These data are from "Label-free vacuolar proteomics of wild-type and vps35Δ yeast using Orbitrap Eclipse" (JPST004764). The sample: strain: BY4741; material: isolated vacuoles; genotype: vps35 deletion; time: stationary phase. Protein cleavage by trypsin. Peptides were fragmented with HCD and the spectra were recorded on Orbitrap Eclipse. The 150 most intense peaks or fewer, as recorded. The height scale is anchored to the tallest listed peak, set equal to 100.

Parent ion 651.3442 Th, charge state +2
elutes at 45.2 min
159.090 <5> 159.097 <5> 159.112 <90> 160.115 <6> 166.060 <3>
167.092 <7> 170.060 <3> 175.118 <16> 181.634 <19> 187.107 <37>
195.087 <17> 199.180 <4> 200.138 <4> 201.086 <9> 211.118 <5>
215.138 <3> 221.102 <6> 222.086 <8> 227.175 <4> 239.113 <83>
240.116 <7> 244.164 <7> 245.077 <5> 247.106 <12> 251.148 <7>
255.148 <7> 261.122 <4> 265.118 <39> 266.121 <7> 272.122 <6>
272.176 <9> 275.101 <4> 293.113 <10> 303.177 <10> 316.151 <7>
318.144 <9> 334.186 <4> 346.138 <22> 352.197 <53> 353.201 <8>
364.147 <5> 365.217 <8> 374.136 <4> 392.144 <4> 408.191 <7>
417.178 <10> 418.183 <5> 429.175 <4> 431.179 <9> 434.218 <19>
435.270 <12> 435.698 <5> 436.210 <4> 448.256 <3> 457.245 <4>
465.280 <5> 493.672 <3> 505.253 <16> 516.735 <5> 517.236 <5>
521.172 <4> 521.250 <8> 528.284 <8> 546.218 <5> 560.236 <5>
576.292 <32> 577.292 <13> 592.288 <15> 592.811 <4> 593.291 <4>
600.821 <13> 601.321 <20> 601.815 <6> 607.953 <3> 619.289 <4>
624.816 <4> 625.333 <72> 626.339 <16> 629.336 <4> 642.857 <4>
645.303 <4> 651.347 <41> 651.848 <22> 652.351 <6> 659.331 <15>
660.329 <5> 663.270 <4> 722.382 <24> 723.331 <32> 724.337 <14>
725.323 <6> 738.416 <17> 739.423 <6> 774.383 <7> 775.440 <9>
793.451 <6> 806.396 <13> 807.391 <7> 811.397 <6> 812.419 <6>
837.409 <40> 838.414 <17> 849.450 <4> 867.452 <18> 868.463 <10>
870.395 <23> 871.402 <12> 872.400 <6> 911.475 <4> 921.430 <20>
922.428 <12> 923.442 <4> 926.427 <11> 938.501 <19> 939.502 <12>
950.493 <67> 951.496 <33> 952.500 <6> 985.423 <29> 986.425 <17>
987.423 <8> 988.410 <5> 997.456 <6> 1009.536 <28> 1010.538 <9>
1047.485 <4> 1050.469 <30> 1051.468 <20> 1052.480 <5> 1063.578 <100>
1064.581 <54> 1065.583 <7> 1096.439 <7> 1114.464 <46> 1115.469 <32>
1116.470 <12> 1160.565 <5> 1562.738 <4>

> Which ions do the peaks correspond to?
y1 = 175.118, y3 = 435.270, y6 = 722.382, y7 = 837.409, y8 = 950.493, y9 = 1063.578, y10^2 = 600.821, b2 = 239.113, b3 = 352.197, b4 = 465.280, b2-18 = 221.102, b3-18 = 334.186, a2 = 211.118, prec^2 = 651.347, b2 13C = 240.116, b3 13C = 353.201, y10^2 13C = 601.321, prec^2 13C = 651.848, prec^2 13C2 = 652.351, y7 13C = 838.414, y8 13C = 951.496, y8 13C2 = 952.500, y9 13C = 1064.581, y9 13C2 = 1065.583

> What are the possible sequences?
THLLDATDIFR
Chance of being right: 99%

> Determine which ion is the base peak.
The m/z 1063.578 peak is y9, meaning the last 9 residues (LLDATDIFR), charge 1+.

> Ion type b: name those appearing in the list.
b2, b3 and b4.